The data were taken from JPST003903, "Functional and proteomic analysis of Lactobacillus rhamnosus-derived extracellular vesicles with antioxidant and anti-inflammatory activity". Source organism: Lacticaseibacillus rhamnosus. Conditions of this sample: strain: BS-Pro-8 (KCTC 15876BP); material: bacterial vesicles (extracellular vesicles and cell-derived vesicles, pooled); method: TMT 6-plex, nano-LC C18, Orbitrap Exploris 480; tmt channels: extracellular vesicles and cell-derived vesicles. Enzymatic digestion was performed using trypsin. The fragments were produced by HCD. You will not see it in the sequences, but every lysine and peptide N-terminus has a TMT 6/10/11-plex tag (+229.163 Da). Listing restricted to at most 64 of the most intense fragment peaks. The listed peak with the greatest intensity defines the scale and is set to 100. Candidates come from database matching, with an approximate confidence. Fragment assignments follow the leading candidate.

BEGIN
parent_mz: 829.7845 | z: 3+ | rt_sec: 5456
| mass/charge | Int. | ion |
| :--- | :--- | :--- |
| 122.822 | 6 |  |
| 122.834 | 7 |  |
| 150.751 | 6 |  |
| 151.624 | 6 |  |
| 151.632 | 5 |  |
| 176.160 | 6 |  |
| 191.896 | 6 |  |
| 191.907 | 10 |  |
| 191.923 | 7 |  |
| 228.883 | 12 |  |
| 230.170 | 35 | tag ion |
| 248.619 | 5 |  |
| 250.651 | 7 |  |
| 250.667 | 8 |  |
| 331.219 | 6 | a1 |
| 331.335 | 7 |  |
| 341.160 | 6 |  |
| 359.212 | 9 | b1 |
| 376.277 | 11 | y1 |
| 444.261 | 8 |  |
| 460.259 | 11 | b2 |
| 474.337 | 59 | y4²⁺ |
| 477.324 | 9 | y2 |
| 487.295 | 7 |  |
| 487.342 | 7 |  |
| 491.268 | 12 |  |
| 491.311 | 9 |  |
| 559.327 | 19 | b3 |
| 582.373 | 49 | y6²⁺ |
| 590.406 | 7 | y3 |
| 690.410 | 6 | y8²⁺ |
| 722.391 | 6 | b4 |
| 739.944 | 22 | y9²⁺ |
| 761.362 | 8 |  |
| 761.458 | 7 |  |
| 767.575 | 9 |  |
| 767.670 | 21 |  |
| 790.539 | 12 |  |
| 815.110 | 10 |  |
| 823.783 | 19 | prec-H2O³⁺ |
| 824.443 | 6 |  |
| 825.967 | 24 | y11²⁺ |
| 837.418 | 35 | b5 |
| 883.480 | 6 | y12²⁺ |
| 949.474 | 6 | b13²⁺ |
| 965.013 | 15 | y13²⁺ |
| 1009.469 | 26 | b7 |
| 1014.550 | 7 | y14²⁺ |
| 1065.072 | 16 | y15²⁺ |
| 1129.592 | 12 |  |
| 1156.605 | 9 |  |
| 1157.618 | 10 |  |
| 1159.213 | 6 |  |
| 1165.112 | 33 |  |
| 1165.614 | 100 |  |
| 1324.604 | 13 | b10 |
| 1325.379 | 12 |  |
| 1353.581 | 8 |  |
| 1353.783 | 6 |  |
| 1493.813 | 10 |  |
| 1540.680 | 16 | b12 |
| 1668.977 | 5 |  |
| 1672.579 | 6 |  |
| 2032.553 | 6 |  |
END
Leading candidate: ETVYDGDVTDTDKLTK
How sure: 99%
Formula: C100[13C]12H182N21[15N]3O38
Bonds covered: 12 of 15
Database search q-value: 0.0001